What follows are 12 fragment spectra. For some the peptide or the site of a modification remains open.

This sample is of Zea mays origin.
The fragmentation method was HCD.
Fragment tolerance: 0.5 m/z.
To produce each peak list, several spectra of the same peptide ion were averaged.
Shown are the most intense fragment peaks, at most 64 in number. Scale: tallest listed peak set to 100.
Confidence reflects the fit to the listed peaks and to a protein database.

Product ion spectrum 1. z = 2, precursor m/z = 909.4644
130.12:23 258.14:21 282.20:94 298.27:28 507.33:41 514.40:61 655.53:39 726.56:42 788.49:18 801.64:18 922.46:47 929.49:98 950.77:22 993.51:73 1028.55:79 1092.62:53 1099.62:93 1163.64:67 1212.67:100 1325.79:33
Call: FPLAILAVAAGDGDQGM(+15.99)R
Match probability: 0.90
Peaks accounted for:
y4 507.33
a5 514.40
b6 655.53
b7 726.56
y9 922.46
y10 993.51
y11 1092.62
y12 1163.64

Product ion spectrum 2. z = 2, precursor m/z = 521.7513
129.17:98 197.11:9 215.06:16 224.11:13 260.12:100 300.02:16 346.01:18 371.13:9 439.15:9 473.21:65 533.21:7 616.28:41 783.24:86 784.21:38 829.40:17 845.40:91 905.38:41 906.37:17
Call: HNWTEDIK
Match probability: 0.90
Peaks accounted for:
y1-H2O 129.17
a2 224.11
y2 260.12
b6 783.24
b6 13C 784.21
y7 905.38
y7 13C 906.37

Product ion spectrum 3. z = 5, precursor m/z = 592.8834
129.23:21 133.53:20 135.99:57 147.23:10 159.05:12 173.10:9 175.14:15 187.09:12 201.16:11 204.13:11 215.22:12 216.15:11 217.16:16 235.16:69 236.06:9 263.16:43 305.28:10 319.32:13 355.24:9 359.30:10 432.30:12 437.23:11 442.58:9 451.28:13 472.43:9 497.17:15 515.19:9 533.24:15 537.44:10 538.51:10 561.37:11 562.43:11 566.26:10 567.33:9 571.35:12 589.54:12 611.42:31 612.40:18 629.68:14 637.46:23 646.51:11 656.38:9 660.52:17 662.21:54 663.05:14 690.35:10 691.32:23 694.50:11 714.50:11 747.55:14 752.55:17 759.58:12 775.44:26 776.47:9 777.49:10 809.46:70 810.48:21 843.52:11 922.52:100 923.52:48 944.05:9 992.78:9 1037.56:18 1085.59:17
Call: GETNMLLMSPGEALHSN(+0.98)GVHHVDVETGK
Match probability: 0.98
Peaks accounted for:
y1-H2O 129.23
y1 147.23
a2 159.05
b2 187.09
y2 204.13
y3 305.28
b5-H2O or y5-H2O 515.19
y5 or b5 533.24
y19³⁺ 662.21
y20³⁺ 691.32
y7 747.55
y18²⁺ 944.05
y19²⁺ 992.78

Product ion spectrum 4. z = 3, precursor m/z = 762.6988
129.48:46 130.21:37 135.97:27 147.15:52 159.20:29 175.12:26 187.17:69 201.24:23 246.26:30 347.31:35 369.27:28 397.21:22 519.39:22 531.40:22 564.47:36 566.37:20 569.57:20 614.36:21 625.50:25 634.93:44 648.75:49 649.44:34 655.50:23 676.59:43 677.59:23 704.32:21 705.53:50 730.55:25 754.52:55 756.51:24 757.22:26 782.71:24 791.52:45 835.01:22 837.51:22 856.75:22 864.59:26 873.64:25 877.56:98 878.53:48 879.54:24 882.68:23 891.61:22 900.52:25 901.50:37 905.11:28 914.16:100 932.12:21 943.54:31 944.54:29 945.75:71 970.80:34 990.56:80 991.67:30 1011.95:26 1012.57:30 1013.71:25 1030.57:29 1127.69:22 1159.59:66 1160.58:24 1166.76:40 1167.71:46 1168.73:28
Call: GTTHGSNVFEEHIGDMNITVK
Match probability: 0.99
Peaks accounted for:
y1 147.15
b2 159.20
y2 246.26
y3 347.31
a4 369.27
b4 397.21
y10²⁺ 564.47
b12²⁺ 648.75
b7 655.50
y18³⁺ 676.59
y6 or b13²⁺ 705.53
b8 754.52
b15²⁺ 791.52
y15-H2O²⁺ 864.59
y15²⁺ 873.64
y8 877.56
y8 13C 878.53
b9 901.50
b17-H2O²⁺ 905.11
b17²⁺ 914.16
y17²⁺ 945.75
b18²⁺ 970.80
y9 990.56
y9 13C 991.67
b10 1030.57
y10 1127.69
b11 1159.59
b11 13C 1160.58

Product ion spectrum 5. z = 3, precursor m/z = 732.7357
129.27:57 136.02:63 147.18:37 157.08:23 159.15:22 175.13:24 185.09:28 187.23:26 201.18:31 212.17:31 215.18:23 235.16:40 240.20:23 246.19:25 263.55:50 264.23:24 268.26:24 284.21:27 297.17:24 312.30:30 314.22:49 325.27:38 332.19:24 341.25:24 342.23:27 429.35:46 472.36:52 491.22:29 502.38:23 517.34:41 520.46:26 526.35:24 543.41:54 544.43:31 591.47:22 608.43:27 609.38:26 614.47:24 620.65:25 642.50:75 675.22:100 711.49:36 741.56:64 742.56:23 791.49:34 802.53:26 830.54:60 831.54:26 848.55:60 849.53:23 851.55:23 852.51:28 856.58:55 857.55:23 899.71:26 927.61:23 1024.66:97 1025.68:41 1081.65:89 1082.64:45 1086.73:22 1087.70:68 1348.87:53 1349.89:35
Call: HPPPPPPQPGLGPADVVAPISR
Match probability: 0.99
Peaks accounted for:
y1 175.13
b4²⁺ 215.18
b2 235.16
b6²⁺ 312.30
b3-H2O 314.22
b3 332.19
b4 429.35
y4 472.36
b5 526.35
y5 543.41
y6 642.50
y14²⁺ 675.22
y7 741.56
y7 13C 742.56
b8-H2O 830.54
b8 848.55
b8 13C 849.53
y8 856.58
y8 13C 857.55
y9 927.61
y10 1024.66
y10 13C 1025.68
y11 1081.65
y11 13C 1082.64
y14 1348.87
y14 13C 1349.89

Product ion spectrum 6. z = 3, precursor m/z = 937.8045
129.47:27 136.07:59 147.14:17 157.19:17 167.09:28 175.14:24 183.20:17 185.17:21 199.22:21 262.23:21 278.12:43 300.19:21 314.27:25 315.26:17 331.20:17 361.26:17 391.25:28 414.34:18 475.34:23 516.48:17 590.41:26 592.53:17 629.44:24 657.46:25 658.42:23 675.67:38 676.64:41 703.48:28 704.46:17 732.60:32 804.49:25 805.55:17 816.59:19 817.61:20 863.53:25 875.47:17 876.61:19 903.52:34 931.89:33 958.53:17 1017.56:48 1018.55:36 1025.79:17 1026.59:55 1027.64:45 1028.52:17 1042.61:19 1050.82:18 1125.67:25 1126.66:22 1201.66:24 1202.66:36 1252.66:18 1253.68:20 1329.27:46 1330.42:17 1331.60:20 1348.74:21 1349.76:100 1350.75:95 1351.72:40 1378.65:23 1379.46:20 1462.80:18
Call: IENHYFVNKGFLPSDSFLLDNVDK
Match probability: 0.99
Peaks accounted for:
immonium Y 136.07
y1 147.14
y2 262.23
y3 361.26
y4 475.34
y5 590.41
a5 629.44
b5 657.46
y12²⁺ or b11²⁺ 675.67
y6 703.48
b6 804.49
y7 816.59
b7 903.52
p-H2O³⁺ 931.89
b8 1017.56
b8 13C 1018.55
b10 1202.66
y11 1252.66
y13 or b12 1462.80

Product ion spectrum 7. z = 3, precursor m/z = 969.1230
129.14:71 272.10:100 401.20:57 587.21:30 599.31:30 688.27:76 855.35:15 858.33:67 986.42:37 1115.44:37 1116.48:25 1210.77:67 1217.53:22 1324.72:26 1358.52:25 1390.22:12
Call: KEEVLDTSDTVSKDNEEQAVTADEPR
Match probability: 0.90
Peaks accounted for:
y2 272.10
y3 401.20
y5 587.21
b5 599.31
y6 688.27
y8 858.33
y9 986.42
y10 1115.44
y10 13C 1116.48
y22²⁺ 1210.77
b11 1217.53
y24²⁺ 1324.72
y12 1358.52

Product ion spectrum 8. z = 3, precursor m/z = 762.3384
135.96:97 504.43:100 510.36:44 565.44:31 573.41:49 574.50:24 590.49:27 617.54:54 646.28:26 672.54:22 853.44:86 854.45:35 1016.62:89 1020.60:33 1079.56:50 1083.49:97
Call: KPPLHASGGGGGWDDWDDDFR
Match probability: 0.60
Peaks accounted for:
b5 573.41
b5 13C 574.50
y17³⁺ 617.54
y6 853.44
y6 13C 854.45
b12 1016.62
y8 1083.49

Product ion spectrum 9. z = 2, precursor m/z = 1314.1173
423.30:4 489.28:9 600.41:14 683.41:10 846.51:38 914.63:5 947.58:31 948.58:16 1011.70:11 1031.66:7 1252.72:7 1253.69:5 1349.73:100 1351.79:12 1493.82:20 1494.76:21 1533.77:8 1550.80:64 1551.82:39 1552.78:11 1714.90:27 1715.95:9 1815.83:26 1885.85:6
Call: GGVPYGGPGATYGGSPSFATGGGQQPFR
Match probability: 0.90
Peaks accounted for:
y8 846.51
b11 914.63
y9 947.58
y9 13C 948.58
y21-H2O²⁺ 1011.70
y12 1252.72
y12 13C 1253.69
y13 1349.73
y15 1493.82
y15 13C 1494.76
y16-NH3 1533.77
y16 1550.80
y16 13C 1551.82
y19 1885.85

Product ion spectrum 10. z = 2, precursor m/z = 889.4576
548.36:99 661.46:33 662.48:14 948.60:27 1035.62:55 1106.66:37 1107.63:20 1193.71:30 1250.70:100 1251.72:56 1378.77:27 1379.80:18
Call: IAGSAQGSASSSLISWQK
Match probability: 0.90
Peaks accounted for:
y4 548.36
y5 661.46
y5 13C 662.48
y8 948.60
y9 1035.62
y10 1106.66
y10 13C 1107.63
y11 1193.71
y12 1250.70
y12 13C 1251.72
y13 1378.77
y13 13C 1379.80

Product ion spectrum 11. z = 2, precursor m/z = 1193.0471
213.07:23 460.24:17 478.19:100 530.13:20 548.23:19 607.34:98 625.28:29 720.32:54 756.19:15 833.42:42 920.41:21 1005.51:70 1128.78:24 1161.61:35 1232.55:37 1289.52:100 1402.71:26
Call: IVTSM(+15.99)EC(+57.02)M(+15.99)IGPEGDLLETTEK
Match probability: 0.90
Peaks accounted for:
b2 213.07
y4-H2O 460.24
y4 478.19
b5-H2O 530.13
b5 548.23
y5 607.34
y6 720.32
y7 833.42
y9 1005.51

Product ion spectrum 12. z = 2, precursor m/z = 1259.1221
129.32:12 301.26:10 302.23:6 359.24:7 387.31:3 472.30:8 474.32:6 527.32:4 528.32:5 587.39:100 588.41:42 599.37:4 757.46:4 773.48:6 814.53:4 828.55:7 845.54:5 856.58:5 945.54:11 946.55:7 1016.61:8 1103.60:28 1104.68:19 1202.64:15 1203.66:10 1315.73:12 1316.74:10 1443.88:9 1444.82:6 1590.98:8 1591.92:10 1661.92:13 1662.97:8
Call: ILGWDDGVAFQLVSATAADPSNGGR
Match probability: 0.90
Peaks accounted for:
y5-H2O 472.30
y6 587.39
y6 13C 588.41
b7 757.46
y8 773.48
a8 828.55
b8 856.58
y10 945.54
y10 13C 946.55
y11 1016.61
y12 1103.60
y12 13C 1104.68
b11 or y13 1202.64
y14 or b12 1315.73
y15 1443.88
y15 13C 1444.82
y16 1590.98
y17 1661.92
y17 13C 1662.97